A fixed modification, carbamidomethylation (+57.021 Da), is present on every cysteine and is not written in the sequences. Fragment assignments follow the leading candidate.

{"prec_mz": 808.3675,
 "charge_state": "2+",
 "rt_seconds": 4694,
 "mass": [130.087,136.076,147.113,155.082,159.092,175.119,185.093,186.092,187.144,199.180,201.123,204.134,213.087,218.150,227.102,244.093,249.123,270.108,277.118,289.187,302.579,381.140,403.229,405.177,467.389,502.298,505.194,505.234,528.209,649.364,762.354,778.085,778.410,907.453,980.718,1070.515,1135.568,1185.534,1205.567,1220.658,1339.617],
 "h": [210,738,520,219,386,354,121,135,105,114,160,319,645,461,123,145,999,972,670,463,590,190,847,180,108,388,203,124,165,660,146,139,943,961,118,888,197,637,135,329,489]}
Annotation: 249.123 [a_2]; 270.108 [int(GPD)]; 907.453 [y_8]; 778.410 [y_7]; 1070.515 [y_9]; 403.229 [y_4]; 136.076 [immonium Y]; 277.118 [b_2]; 649.364 [y_6]; 213.087 [int(PD)]; 1185.534 [y_10]; 147.113 [y_1]; 1339.617 [y_12]; 289.187 [y_3]; 218.150 [y_2]; 502.298 [y_5]; 155.082 [int(GP)]; 130.087 [y_1-NH3]; 505.194 [int(PDYE)]; 528.209 [b_5-H2O]; 201.123 [y_2-NH3]; 185.093 [int(PD-CO)]
Candidate: FEGPDYEEFVNAAK (0.99)
Mods: none; Elemental formula: C74H102N16O25; Precursor error: +0.2 ppm; Bonds covered: 11 of 13; Taxon: Cajanus cajan; Stretches of unproven order: F1-E2, G3-P4

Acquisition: The biological material was derived from Cajanus cajan. Recorded for this sample: material: leaf. Protease used: trypsin. MS used: Q Exactive HF.